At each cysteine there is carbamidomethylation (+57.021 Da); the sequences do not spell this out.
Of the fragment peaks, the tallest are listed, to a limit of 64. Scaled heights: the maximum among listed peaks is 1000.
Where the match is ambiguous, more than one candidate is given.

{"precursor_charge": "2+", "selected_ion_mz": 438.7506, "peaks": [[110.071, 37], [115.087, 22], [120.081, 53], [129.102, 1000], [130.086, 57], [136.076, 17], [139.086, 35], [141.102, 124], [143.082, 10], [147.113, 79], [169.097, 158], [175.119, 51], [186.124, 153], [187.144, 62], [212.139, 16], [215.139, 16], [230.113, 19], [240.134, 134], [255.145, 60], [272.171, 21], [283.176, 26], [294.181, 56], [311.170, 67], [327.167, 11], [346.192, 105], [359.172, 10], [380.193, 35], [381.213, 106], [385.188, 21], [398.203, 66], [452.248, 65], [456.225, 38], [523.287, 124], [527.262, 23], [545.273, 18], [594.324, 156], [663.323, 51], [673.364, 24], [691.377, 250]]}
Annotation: 147.113 [y_1 +K], 294.181 [y_2 +F], 381.213 [y_3 +S], 452.248 [y_4 +A], 523.287 [y_5 +A], 594.324 [y_6 +A], 691.377 [y_7 +P], 346.192 [y_7²⁺], 186.124 [b_2 +GK], 283.176 [b_3 +P], 129.102 [y_1-H2O], 130.086 [y_1-NH3], 673.364 [y_7-H2O], 169.097 [b_2-NH3], 240.134 [b_6-NH3²⁺], 115.087 [int AA-CO], 143.082 [int AA], 230.113 [int AAS], 311.170 [int PAAA], 398.203 [int PAAAS], 545.273 [int PAAASF], 120.081 [Imm-F]
Proposed peptide: GKPAAASFK - 0.99
Formula: C40H65N11O11 | Precursor error: +0.2 ppm | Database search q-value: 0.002 | From protein: Bifunctional purine biosynthesis protein (ad-5, Q7SDI1) | Residues: 257-265 | Observed mass: 875.487 Da | Order taken from the database: G1-K2

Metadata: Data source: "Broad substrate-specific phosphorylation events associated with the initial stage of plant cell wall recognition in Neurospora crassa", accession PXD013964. Derived from Neurospora crassa. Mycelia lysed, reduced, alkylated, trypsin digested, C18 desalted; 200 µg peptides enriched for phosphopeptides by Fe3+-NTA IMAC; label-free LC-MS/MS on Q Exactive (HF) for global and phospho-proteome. The sample: strain: FGSC 2489; genotype: wild type; medium: Vogel's salts, pre-grown on 2% sucrose; treatment: glucomannodextrins; dose: 2 mM; time: 2 minute. The digesting enzyme was trypsin.